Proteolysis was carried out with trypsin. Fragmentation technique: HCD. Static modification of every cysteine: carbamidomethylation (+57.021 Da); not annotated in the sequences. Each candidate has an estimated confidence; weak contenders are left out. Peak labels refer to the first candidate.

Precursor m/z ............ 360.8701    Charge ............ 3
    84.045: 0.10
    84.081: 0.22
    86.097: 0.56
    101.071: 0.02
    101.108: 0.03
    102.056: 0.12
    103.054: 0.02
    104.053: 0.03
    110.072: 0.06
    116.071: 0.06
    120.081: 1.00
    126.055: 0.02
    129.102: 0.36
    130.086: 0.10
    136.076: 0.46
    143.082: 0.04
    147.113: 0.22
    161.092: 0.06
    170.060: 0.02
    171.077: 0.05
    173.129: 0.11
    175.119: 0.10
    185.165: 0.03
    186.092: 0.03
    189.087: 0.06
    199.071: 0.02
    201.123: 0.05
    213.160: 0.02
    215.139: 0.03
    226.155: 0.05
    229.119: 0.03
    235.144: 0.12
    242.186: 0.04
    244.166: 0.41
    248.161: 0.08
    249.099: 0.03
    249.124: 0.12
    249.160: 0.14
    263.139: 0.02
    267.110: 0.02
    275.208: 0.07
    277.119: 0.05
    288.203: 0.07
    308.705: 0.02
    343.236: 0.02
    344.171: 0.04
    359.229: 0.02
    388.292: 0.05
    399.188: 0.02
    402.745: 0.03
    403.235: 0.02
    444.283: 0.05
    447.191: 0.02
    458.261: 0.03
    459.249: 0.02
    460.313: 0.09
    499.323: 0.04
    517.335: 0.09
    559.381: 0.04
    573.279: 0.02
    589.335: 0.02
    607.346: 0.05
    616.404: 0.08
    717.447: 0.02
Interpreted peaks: 84.045 -> imm E-H2O | 84.081 -> imm K-NH3 | 86.097 -> imm L/I | 101.108 -> imm K | 102.056 -> imm E | 120.081 -> imm F | 129.102 -> y1-H2O | 130.086 -> y1-NH3 | 147.113 -> y1 | 161.092 -> int. ST-CO | 171.077 -> int. ST-H2O | 173.129 -> int. TV-CO | 189.087 -> int. ST | 201.123 -> int. TV | 229.119 -> int. VE | 242.186 -> int. LK | 249.124 -> a2 | 275.208 -> y2 | 277.119 -> b2 | 308.705 -> y5²⁺ | 359.229 -> y6²⁺ | 388.292 -> y3 | 402.745 -> y7²⁺ | 447.191 -> b4-H2O | 458.261 -> y8-H2O²⁺ | 499.323 -> y4-H2O | 517.335 -> y4 | 616.404 -> y5 | 717.447 -> y6
Sequence: FESTVELKK 0.99
Modifications: none
Calculated monoisotopic mass: 1079.5863 Da
Precursor mass error: +2.0 ppm
Bonds covered: 7 of 8
Measured neutral mass: 1079.588 Da
Residues whose order the peaks leave open: F1-E2